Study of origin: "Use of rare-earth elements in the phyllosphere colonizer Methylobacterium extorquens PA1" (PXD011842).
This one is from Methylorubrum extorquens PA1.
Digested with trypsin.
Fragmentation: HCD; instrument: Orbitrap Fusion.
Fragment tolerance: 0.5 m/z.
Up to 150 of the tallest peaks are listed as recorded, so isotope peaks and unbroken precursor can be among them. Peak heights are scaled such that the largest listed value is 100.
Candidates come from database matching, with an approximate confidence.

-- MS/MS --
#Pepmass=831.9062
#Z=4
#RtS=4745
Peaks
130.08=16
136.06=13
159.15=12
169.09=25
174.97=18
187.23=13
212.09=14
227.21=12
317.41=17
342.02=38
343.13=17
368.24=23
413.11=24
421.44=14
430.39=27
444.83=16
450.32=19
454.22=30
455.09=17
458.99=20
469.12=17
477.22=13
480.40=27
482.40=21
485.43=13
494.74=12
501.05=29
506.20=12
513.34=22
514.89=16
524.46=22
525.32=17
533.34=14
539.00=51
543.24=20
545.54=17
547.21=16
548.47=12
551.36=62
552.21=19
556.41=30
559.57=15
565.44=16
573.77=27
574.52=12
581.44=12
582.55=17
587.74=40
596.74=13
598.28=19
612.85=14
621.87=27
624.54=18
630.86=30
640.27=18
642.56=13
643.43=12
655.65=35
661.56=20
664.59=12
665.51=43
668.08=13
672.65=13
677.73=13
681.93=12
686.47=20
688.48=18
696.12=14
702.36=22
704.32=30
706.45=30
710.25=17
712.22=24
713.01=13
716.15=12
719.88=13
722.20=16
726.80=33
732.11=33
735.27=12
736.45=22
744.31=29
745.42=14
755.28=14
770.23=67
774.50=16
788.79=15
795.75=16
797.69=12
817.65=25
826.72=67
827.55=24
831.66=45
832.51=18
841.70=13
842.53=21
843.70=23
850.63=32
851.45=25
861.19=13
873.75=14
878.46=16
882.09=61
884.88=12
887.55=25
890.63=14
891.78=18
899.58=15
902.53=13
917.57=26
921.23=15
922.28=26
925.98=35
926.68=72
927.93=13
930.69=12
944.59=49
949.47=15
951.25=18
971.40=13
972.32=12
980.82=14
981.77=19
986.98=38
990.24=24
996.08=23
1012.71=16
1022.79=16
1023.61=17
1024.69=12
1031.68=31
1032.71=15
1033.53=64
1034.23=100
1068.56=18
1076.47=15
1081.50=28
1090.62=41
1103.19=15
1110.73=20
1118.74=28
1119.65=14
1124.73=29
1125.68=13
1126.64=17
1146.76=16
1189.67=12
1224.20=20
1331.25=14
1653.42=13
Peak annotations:
y1+ +R: 174.97
y4+ +HAA: 454.22
y6+ +HL: 704.32
y9+ +DVL: 1031.68
y10+ +S: 1118.74
y11+ +A: 1189.67
y15++: 826.72
y15+++: 551.36
y16++ +Q: 890.63
y17++ +A: 925.98
y18++ +Q: 990.24
b20++: 1068.56
b9-NH3+: 971.40
y7+ or y15-H2O++: 817.65
Y immonium: 136.06
W immonium: 159.15
y9+ iso1: 1032.71
y10+ iso1: 1119.65
Rank 1: QQQSSDWGAGTLSQAQIDYAASDVLHLHAAR - 99%
Monoisotopic mass: 3323.5919 Da; Error: +1.1 ppm; Intensity explained: 14%; Cleavages seen: 10 of 30; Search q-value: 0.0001; Precursor neutral mass: 3323.596 Da